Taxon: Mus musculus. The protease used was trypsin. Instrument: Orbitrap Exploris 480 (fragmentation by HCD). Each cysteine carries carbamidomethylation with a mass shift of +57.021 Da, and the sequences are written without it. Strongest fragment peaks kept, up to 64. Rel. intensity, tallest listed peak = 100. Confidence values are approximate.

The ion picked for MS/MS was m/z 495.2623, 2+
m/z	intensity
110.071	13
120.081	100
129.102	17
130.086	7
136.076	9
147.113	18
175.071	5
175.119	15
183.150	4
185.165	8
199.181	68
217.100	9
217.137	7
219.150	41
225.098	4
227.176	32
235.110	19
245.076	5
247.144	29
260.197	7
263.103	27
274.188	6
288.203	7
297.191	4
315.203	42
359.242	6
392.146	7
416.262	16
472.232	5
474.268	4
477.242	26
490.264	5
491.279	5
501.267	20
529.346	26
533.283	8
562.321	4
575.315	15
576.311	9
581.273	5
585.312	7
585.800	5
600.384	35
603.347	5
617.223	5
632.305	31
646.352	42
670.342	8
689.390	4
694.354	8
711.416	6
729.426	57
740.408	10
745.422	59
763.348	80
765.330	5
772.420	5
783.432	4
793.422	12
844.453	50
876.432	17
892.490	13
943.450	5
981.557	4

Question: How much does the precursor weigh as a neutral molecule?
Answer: 988.510 Da, the result of (m/z minus 1.00728) times 2.

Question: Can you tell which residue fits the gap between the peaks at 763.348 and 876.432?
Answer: The gap is 113.084, which matches leucine or isoleucine (L/I), residue mass 113.084.

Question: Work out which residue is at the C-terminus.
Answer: That is lysine (K).

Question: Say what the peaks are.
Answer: {"y1-18": 129.102, "y1-17": 130.086, "y1": 147.113, "a2": 199.181, "b2": 227.176, "y3-18": 297.191, "y3": 315.203, "y5": 501.267, "y6": 632.305, "y7": 763.348, "y8": 876.432}

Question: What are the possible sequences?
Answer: LLMMGEPAK (almost certain, 99%)
Probably co-isolated: SQIHDIVLVGGSTR, 3+, precursor 494.61. Ions: y1 175.119, y5 477.242, y6 576.311, y7 689.390, b6 694.354, b7 793.422